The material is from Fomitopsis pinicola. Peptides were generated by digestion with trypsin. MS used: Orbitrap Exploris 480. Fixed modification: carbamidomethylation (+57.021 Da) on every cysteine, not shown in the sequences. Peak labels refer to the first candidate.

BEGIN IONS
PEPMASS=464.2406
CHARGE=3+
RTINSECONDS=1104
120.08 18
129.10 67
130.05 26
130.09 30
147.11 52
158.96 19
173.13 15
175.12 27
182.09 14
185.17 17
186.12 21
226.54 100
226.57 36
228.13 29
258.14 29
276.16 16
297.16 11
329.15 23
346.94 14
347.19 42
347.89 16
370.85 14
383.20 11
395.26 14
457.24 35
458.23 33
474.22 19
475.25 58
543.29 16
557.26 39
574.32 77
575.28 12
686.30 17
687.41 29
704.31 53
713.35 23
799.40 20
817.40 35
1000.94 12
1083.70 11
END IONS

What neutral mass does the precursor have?
A neutral mass of 1389.700 Da follows from (m/z − 1.00728) × 3.

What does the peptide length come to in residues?
Peptide length = 12 residues.

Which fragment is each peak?
147.11 y1; 276.16 y2; 347.19 y3; 475.25 y4; 574.32 y5; 687.41 y6; 474.22 b4; 575.28 b5; 704.31 b6; 817.40 b7; 129.10 y1-H2O; 130.09 y1-NH3; 258.14 y2-H2O; 457.24 y4-H2O; 557.26 b5-H2O; 686.30 b6-H2O; 799.40 b7-H2O; 458.23 precursor-H2O+++; 228.13 internal-VQ; 329.15 internal-QAE

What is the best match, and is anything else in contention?
KSEETELVQAEK, high

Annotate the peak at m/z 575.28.
The peak at m/z 575.28 comes from b5, that is, the first 5 residues (KSEET), charge 1+.

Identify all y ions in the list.
y1, y2, y3, y4, y5 and y6.

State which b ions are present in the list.
b4, b5, b6 and b7.